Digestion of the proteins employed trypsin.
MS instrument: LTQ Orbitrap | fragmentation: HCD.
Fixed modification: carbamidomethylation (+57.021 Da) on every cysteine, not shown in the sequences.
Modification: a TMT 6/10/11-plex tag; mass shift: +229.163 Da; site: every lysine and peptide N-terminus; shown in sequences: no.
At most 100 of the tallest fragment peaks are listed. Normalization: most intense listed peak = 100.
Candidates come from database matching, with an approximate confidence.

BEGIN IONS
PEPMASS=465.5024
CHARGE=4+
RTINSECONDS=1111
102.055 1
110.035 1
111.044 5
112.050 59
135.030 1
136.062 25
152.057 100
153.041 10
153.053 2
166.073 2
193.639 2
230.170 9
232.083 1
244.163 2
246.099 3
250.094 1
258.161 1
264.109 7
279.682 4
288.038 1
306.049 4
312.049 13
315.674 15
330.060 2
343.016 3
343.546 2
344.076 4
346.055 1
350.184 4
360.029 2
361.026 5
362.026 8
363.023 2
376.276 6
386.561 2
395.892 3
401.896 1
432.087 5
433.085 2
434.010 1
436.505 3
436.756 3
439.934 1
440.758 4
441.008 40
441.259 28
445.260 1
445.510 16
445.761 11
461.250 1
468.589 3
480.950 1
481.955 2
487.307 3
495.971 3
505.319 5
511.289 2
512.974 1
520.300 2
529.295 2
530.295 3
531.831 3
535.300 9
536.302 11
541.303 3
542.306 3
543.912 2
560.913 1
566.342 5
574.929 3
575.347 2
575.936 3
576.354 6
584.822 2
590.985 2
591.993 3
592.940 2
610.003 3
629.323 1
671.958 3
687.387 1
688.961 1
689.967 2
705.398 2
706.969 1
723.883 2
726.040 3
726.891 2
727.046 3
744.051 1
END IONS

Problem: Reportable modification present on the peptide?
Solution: Yes, this peptide carries phosphorylation on S4.

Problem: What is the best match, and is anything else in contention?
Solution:
  REDS(+79.97)KEAEK	99%

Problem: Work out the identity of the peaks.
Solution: imm E at 102.055; b1^2 at 193.639; whole tag at 230.170; b2^2 at 258.161; b3^2 at 315.674; b4-98^2 at 350.184; y1 at 376.276; parent-98^4 at 441.008; parent-98^4 isotope at 441.259; parent-17^4 at 461.250; y2-18 at 487.307; y2 at 505.319; y5^2 at 531.831; y6-98^2 at 566.342; y3 at 576.354; y4-18 at 687.387; y4 at 705.398